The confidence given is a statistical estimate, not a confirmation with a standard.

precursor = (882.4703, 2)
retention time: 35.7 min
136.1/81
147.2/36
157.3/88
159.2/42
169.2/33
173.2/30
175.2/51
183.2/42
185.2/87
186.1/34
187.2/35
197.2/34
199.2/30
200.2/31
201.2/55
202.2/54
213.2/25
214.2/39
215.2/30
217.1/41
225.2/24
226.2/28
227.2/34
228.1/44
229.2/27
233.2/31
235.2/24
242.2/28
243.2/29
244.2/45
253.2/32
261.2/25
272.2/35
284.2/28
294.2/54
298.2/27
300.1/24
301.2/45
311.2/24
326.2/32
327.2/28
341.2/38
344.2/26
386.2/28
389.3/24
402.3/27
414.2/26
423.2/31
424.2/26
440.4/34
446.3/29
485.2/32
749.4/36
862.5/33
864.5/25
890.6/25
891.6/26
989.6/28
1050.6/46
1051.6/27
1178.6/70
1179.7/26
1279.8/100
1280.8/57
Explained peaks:
1279.8 y13
157.3 a2
185.2 b2
1178.6 y12
1280.8 y13 iso1
175.2 y1
1050.6 y10
244.2 a3
749.4 y7
272.2 b3
862.5 y8
485.2 b5
446.3 y4
386.2 b4
1051.6 y10 iso1
1179.7 y12 iso1
389.3 y3
Top candidate: AISNVTGASTITAMGTLR
Reliability: 99%
Elemental formula: C73H130N22O26S
Bond coverage: 11 of 17
From protein: cGMP-dependent protein kinase (406092, A0A8U0Z5D1)
Residues: 59-76
Precursor neutral mass: 1762.926 Da

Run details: The sample analysed here came from Apis mellifera. Recorded for this sample: material: hemocytes; extract: cell-surface tryptic shaving peptides. Cleaved with trypsin. Instrument = Orbitrap Exploris 240; fragmentation = HCD. Fragment masses are of low resolution, good to about 0.5 m/z.